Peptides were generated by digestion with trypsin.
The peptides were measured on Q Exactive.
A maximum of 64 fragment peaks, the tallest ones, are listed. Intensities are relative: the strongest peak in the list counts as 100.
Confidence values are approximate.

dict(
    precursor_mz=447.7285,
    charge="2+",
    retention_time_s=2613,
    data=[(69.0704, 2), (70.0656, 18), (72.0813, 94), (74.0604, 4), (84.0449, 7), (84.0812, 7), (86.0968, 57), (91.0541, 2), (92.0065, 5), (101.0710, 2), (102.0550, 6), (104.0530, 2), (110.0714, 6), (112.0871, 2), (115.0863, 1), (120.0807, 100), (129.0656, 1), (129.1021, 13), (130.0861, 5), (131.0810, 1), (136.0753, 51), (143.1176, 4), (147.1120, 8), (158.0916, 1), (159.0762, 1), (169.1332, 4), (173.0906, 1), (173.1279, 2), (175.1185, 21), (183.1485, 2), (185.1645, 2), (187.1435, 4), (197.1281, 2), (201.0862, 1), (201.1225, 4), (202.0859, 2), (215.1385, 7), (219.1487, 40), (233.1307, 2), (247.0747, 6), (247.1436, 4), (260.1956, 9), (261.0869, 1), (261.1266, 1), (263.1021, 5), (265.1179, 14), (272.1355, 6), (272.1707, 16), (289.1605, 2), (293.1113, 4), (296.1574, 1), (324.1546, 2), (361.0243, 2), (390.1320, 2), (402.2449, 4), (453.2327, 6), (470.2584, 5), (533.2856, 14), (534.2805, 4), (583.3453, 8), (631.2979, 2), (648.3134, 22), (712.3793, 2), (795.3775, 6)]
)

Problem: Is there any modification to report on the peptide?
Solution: No reportable modification.

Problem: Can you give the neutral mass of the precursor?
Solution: 893.442 Da = 2 × (m/z − 1.00728).

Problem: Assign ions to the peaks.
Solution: 72.0813 is immonium V, 86.0968 is immonium L/I, 104.0530 is immonium M, 112.0871 is immonium R-NH3, 120.0807 is immonium F, 158.0916 is y1-NH3, 175.1185 is y1, 219.1487 is a2, 247.0747 is internal DM, 247.1436 is b2, 263.1021 is internal FD, 272.1355 is y2-NH3, 289.1605 is y2, 402.2449 is y3, 533.2856 is y4, 648.3134 is y5, 795.3775 is y6

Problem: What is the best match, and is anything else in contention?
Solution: VFDMINR (99%)

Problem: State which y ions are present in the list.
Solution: y1, y2, y3, y4, y5 and y6.